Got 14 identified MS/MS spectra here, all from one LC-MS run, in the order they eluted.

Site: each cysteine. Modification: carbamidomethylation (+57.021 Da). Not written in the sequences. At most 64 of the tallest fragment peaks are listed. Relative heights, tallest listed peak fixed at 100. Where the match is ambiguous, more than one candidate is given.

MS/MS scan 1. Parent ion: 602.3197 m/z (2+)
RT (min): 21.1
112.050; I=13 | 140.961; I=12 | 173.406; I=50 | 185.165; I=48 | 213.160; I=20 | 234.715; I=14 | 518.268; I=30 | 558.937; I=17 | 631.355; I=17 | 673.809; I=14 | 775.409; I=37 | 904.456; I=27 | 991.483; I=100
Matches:
  VISEGSIGANTR - 0.90
Calculated monoisotopic mass: 1202.6255 Da; Explained intensity: 70%
Fragment matches: a2 = 185.165, b2 = 213.160, y5 = 518.268, y6 = 631.355, y8 = 775.409, y9 = 904.456, y10 = 991.483

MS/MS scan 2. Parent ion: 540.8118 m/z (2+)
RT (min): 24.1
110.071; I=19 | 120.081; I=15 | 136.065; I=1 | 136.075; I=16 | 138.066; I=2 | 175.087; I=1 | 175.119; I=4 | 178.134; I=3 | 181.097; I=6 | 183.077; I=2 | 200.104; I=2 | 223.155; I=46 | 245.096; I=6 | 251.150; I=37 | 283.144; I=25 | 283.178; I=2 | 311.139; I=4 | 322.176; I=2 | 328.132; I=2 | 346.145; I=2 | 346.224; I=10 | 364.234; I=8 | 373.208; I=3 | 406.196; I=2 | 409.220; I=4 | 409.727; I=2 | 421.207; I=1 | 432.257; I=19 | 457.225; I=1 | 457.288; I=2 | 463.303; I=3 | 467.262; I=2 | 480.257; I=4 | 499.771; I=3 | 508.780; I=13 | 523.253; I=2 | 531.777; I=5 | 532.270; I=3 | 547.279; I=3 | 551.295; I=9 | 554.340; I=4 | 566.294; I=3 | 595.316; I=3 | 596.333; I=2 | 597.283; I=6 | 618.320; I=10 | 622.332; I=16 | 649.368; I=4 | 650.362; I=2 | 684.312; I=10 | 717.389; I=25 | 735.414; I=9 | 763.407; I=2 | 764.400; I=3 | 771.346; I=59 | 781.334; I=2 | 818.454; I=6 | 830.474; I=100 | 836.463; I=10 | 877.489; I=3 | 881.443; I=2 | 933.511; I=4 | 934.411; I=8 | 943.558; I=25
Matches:
  HIIVADLGSR - 0.99
Calculated monoisotopic mass: 1079.6087 Da; Explained intensity: 51%
Fragment matches: H immonium = 110.071, y1 = 175.119, a2 = 223.155, b2 = 251.150, b3-H2O = 346.224, b3 = 364.234, y4 = 432.257, b4 = 463.303, y5 = 547.279, y6 = 618.320, b6 = 649.368, y7 = 717.389, y8 = 830.474, y9 = 943.558
Probably co-isolated: M(+15.99)PTLAAAAYR, 2+, precursor 540.78. Ions: b2 = 245.096, b3 = 346.145, y3 = 409.220, y4 = 480.257, y5 = 551.295, y6 = 622.332, y7 = 735.414, y8 = 836.463, y9 = 933.511

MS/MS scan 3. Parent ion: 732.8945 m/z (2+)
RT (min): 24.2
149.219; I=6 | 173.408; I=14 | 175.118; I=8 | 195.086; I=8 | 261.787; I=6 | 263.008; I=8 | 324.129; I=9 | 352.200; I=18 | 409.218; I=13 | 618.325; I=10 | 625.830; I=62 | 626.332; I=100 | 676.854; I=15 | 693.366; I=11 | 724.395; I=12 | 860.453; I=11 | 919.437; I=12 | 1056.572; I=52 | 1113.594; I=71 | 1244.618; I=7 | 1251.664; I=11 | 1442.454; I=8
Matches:
  LTHGPVELGSAVER - 0.90
Calculated monoisotopic mass: 1463.7732 Da; Explained intensity: 54%
Fragment matches: y1 = 175.118, internal HG = 195.086, b3 = 352.200, b4 = 409.218, y6 = 618.325, y12++ = 625.830, y8 = 860.453, y10 = 1056.572, y11 = 1113.594

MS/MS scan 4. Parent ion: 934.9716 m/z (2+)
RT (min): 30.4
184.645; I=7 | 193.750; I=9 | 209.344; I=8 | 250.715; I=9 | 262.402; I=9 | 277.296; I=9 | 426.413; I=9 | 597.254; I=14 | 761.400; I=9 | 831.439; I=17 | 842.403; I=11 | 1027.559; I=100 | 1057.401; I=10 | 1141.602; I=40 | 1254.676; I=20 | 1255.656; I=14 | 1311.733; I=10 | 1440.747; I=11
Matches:
  EVAEGELNPVAQAGVTER - 0.90
Calculated monoisotopic mass: 1867.9276 Da; Explained intensity: 68%
Fragment matches: b6-H2O = 597.254, y8 = 831.439, b8 = 842.403, y10 = 1027.559, y11 = 1141.602, y12 = 1254.676, y14 = 1440.747

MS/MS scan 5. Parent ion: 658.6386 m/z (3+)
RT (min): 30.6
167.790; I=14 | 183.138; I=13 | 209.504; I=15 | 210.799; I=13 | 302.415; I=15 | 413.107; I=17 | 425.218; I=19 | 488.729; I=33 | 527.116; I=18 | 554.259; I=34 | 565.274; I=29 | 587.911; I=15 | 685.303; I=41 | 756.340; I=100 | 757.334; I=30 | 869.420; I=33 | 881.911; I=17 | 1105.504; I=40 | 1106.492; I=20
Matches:
  QHGEIPADGAEIAMESYR - 0.90
Calculated monoisotopic mass: 1972.8949 Da; Explained intensity: 64%
Fragment matches: y3 = 425.218, b10++ = 488.729, y4 = 554.259, b5 = 565.274, y5 = 685.303, y6 = 756.340, y7 = 869.420, b11 = 1105.504

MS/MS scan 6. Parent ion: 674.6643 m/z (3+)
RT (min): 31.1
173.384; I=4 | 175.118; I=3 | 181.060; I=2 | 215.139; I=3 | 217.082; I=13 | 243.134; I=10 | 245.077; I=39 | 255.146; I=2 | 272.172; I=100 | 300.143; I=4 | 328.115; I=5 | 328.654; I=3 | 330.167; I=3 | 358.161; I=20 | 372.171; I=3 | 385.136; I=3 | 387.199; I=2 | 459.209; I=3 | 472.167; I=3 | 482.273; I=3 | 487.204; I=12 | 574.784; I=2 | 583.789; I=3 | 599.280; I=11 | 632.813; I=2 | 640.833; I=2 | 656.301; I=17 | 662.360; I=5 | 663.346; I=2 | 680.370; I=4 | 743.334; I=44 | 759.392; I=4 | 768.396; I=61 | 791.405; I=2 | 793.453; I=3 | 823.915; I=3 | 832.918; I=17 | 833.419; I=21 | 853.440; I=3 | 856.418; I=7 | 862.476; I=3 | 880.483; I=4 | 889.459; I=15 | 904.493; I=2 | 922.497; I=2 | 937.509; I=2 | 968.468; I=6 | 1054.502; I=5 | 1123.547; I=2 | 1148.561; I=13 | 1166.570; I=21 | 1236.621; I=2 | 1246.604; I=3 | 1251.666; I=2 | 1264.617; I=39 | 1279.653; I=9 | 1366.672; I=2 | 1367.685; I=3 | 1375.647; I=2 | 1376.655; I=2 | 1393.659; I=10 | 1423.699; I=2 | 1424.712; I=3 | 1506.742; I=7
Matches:
  DELEPLRDPTISGPDDPR - 0.99
Calculated monoisotopic mass: 2020.9702 Da; Explained intensity: 81%
Fragment matches: y1 = 175.118, internal TI = 215.139, a2 = 217.082, internal EL = 243.134, b2 = 245.077, y2-NH3 = 255.146, y2 = 272.172, y5++ = 300.143, internal PDD = 328.115, y6++ = 328.654, a3 = 330.167, b3 = 358.161, y7++ = 372.171, internal GPDD = 385.136, y3 = 387.199, a4 = 459.209, internal PLRD = 482.273, b4 = 487.204, b10-H2O++ = 574.784, b10++ = 583.789, y5 = 599.280, y6 = 656.301, internal PLRDPT = 680.370, y7 = 743.334, y14-H2O++ = 759.392, y14++ = 768.396, y15-H2O++ = 823.915, y15++ = 832.918, y15++ iso1 = 833.419, b7 = 853.440, y8 = 856.418, y16++ = 889.459, b8 = 968.468, b10-H2O = 1148.561, b10 = 1166.570, a11 = 1251.666, b11 = 1279.653, b13 = 1423.699, b13 iso1 = 1424.712

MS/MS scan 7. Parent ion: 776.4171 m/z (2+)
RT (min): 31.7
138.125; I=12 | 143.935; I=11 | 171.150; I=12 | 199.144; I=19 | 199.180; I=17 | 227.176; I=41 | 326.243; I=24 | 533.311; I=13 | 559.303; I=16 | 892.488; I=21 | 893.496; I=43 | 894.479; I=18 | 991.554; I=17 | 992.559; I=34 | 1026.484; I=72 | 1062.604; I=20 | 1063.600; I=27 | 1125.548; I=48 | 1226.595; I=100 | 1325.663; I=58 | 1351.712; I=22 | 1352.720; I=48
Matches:
  LLVTVDSQYTSTPK - 0.90
Calculated monoisotopic mass: 1550.8192 Da; Explained intensity: 52%
Fragment matches: a2 = 199.180, b2 = 227.176, b3 = 326.243, y9 = 1026.484, y10 = 1125.548, y11 = 1226.595, y12 = 1325.663

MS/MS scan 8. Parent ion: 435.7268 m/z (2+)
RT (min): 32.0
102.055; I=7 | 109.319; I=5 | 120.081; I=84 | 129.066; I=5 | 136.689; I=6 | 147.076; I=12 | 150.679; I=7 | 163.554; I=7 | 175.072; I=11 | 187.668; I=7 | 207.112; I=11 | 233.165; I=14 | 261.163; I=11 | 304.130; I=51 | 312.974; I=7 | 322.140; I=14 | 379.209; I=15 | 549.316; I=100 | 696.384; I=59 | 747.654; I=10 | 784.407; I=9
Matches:
  SSFLGFGR - 0.90
Calculated monoisotopic mass: 869.4396 Da; Explained intensity: 82%
Fragment matches: F immonium = 120.081, a2 = 147.076, b2 = 175.072, internal FL-CO = 233.165, internal FL = 261.163, b3-H2O = 304.130, b3 = 322.140, y3 = 379.209, y5 = 549.316, y6 = 696.384

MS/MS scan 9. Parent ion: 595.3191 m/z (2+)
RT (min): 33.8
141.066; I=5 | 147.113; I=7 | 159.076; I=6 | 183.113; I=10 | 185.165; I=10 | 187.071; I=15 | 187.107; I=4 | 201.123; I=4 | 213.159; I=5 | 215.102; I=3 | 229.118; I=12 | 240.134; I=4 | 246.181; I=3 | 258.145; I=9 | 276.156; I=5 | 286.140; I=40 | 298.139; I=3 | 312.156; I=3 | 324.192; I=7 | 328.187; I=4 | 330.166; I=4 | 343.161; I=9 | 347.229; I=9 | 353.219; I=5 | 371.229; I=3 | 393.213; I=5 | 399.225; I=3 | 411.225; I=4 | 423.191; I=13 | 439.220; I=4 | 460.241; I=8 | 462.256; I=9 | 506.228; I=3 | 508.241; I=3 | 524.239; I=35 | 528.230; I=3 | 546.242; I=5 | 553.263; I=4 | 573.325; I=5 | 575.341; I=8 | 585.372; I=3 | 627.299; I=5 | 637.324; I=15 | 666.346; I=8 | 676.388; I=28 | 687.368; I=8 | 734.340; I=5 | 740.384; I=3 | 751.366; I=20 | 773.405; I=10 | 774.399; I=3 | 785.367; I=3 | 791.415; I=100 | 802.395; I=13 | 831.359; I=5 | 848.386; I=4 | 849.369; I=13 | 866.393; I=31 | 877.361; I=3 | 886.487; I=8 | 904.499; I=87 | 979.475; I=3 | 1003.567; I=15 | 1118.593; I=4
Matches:
  ADVLDTLDTVK - 0.99
Calculated monoisotopic mass: 1188.6238 Da; Explained intensity: 61%
Fragment matches: y1 = 147.113, a2 = 159.076, internal TV-H2O = 183.113, internal VL-CO = 185.165, b2 = 187.071, internal DV-CO = 187.107, internal TV = 201.123, internal VL = 213.159, internal DV = 215.102, internal LD = 229.118, y2 = 246.181, a3 = 258.145, b3 = 286.140, internal LDT-H2O = 312.156, internal DVL = 328.187, internal LDT = 330.166, y3 = 347.229, a4 = 371.229, b4 = 399.225, y4 = 462.256, y5 = 575.341, y6 = 676.388, y7-H2O = 773.405, y7 = 791.415, y8-H2O = 886.487, y8 = 904.499, y9 = 1003.567, y10 = 1118.593

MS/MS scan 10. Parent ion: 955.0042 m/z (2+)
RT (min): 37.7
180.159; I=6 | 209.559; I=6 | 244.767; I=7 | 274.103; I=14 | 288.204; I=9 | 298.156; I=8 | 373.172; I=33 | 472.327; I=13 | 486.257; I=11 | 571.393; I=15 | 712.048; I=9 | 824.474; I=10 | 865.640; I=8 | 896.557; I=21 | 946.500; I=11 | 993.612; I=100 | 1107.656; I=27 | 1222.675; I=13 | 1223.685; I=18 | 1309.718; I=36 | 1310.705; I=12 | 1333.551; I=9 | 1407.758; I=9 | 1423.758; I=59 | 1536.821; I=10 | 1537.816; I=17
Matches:
  SGEVINSDNPPEVVALLR - 0.99
Calculated monoisotopic mass: 1907.9953 Da; Explained intensity: 77%
Fragment matches: b3 = 274.103, y2 = 288.204, b4 = 373.172, y4 = 472.327, b5 = 486.257, y5 = 571.393, y8 = 896.557, p-NH3++ = 946.500, y9 = 993.612, y10 = 1107.656, y11 = 1222.675, y11 iso1 = 1223.685, y12 = 1309.718, y13 = 1423.758

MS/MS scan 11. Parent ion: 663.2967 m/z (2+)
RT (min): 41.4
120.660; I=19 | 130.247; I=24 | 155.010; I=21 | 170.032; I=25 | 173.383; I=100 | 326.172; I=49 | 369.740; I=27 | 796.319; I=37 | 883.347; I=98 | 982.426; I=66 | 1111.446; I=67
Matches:
  ITEVSDDEFDR - 0.90
Calculated monoisotopic mass: 1324.5783 Da; Explained intensity: 60%
Fragment matches: b3-H2O = 326.172, y6 = 796.319, y7 = 883.347, y8 = 982.426, y9 = 1111.446

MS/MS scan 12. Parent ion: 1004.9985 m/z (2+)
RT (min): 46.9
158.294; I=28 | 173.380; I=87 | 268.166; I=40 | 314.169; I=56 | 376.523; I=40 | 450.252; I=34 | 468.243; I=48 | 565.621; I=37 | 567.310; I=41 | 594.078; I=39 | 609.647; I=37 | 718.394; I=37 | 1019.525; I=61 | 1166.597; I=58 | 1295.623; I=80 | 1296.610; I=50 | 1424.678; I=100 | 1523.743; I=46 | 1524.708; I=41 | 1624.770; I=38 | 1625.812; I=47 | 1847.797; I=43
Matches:
  EAIATVEEFSDVAQAMLGK - 0.90
Calculated monoisotopic mass: 2007.9823 Da; Explained intensity: 52%
Fragment matches: b3 = 314.169, b5-H2O = 468.243, b6-H2O = 567.310, y7 = 718.394, y10 = 1019.525, y11 = 1166.597, y12 = 1295.623, y13 = 1424.678, y14 = 1523.743, y15 = 1624.770

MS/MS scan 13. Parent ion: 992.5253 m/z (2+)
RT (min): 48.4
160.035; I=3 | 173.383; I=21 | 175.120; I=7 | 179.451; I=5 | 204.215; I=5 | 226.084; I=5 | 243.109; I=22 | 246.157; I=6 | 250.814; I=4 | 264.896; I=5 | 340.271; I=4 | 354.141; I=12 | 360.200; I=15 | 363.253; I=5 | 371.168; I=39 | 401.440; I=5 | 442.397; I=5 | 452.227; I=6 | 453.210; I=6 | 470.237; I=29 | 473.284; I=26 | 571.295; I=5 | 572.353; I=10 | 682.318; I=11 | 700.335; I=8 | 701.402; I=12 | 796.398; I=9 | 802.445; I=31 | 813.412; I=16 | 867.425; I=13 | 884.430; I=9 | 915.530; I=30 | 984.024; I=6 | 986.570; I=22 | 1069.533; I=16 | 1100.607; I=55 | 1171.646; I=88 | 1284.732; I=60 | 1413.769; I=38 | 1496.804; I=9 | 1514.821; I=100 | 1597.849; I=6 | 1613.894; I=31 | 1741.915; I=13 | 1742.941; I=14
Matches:
  NQQVTELANALTEVLNAR - 0.99
Calculated monoisotopic mass: 1983.0385 Da; Explained intensity: 86%
Fragment matches: y1 = 175.120, b2-NH3 = 226.084, b2 = 243.109, y2 = 246.157, b3-NH3 = 354.141, y3 = 360.200, b3 = 371.168, b4-H2O = 452.227, b4-NH3 = 453.210, b4 = 470.237, y4 = 473.284, y5 = 572.353, b6-H2O = 682.318, b6 = 700.335, y6 = 701.402, y7 = 802.445, b7 = 813.412, b8-NH3 = 867.425, y8 = 915.530, p-NH3++ = 984.024, y9 = 986.570, b10 = 1069.533, y10 = 1100.607, y11 = 1171.646, y12 = 1284.732, y13 = 1413.769, y14-H2O = 1496.804, y14 = 1514.821, y15 = 1613.894

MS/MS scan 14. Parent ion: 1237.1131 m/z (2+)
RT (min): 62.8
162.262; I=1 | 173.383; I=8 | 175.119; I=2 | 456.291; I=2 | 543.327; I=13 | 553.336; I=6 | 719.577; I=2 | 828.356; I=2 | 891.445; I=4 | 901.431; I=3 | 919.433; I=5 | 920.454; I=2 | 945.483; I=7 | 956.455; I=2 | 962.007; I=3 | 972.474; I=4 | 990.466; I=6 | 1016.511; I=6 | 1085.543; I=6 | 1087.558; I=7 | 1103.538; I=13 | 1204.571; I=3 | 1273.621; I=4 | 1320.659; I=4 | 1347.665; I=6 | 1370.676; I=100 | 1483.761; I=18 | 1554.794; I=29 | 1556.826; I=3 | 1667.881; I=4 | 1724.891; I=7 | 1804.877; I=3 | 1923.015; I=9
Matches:
  YGWGSPTGIALPGEAAGMVDSPALR - 0.99
Calculated monoisotopic mass: 2472.2107 Da; Explained intensity: 84%
Fragment matches: y1 = 175.119, y4 = 456.291, y5 = 543.327, internal PTGIAL = 553.336, b9-H2O = 901.431, b9 = 919.433, y9 = 945.483, y20++ = 962.007, b10 = 990.466, y10 = 1016.511, b11-H2O = 1085.543, y11 = 1087.558, b11 = 1103.538, y13 = 1273.621, y14 = 1370.676, y15 = 1483.761, y16 = 1554.794, y17 = 1667.881, y18 = 1724.891, y20 = 1923.015

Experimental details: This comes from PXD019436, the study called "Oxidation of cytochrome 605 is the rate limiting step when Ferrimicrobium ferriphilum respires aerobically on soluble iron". Derived from Ferrimicrobium acidiphilum DSM 19497. Digest: trypsin. Fragmentation: HCD; instrument: Orbitrap Fusion.